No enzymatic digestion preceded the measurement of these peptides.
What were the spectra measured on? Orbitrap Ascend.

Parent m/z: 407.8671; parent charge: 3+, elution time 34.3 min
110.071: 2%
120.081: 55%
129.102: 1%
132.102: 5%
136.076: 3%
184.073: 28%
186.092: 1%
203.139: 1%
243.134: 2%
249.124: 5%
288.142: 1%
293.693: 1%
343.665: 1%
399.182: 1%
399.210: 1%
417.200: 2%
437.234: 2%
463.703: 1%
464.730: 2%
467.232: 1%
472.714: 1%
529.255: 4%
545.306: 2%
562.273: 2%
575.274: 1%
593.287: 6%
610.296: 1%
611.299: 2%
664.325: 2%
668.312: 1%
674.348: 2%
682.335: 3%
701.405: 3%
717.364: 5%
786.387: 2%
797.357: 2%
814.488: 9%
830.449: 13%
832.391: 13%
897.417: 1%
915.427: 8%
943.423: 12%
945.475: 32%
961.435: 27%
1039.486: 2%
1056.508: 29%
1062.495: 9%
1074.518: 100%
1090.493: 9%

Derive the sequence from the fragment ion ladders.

Charge 3+ and m/z 407.8671 put the neutral mass of the precursor at 1220.579 Da.

y series, C-terminal end first, starting from the mass of water plus a proton (19.018):
y1 132.102: +113.084 = L/I
y 545.306: +413.204 = residues left unassigned
y 674.348: +129.042 = E
y 830.449: +156.101 = R
y 945.475: +115.026 = D
y 1074.518: +129.043 = E
Step from the final y ion to the whole peptide (MH+): 147.07 = F

So far the sequence reads FEDRE<gap 413.204>L, with masses in place of the unread parts. L = Leu or Ile.

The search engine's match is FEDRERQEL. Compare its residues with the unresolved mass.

413.204: RQE, 413.202 by calculation
Total: 1220.579 Da calculated, 1220.579 Da from the precursor.

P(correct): 99%
Peaks accounted for: 120.081 immonium F, 132.102 y1, 243.134 y2-H2O, 249.124 a2, 417.200 b6^2, 464.730 y7-NH3^2, 472.714 b7-NH3^2, 529.255 y8-NH3^2, 545.306 y4, 611.299 parent^2, 674.348 y5, 830.449 y6, 945.475 y7, 1056.508 y8-H2O, 1062.495 a8, 1074.518 y8, 1090.493 b8